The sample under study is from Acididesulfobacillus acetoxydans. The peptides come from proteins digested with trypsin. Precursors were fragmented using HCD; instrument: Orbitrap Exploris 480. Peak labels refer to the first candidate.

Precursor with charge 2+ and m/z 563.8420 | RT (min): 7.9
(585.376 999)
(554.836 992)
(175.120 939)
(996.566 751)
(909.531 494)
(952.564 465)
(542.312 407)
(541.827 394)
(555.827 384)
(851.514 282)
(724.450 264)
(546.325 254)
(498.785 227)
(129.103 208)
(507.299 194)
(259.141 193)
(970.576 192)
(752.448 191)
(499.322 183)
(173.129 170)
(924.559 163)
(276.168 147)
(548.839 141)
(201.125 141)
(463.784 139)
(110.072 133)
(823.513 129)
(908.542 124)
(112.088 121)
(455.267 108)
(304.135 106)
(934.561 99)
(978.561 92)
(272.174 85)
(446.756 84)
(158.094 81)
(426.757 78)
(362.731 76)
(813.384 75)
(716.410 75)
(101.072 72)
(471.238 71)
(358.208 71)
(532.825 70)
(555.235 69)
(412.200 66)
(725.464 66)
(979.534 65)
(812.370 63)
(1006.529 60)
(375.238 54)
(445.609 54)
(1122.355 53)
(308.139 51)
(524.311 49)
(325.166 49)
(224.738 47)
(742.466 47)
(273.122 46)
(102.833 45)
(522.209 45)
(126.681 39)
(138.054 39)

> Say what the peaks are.
y_1 +R	175.12
y_2 +T	276.17
y_3 +V	375.24
y_5 +PI	585.38
y_8++ +GQR	463.78
y_9++ +S	507.30
b_2 +IS	201.13
b_5 +GQR	542.31
b_7 +PI	752.45
b_8 +V	851.51
b_9 +T	952.56
y_1-NH3	158.09
y_2-NH3	259.14
y_3-NH3	358.21
y_6-NH3	724.45
y_6-NH3++	362.73
y_7-NH3++	426.76
y_8-H2O	908.54
y_8-NH3	909.53
y_8-NH3++	455.27
y_9-NH3	996.57
y_9-NH3++	498.79
b_9-H2O	934.56
a_2	173.13
parent-H2O++	554.84
SGQ internal	273.12
Imm-Q	101.07
Imm-R-NH3	112.09

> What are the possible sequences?
1) ISGQRPIVTR (prob. 99%)

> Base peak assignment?
The signal at m/z 585.376 corresponds to y_5, namely the last 5 residues (PIVTR), charge 1+.

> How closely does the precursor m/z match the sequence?
That is an error of +6.7 ppm, since the calculated m/z is 563.8382.

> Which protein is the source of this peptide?
Large ribosomal subunit protein uL5 (rplE, A0A8S0VVW0), residues 60 to 69.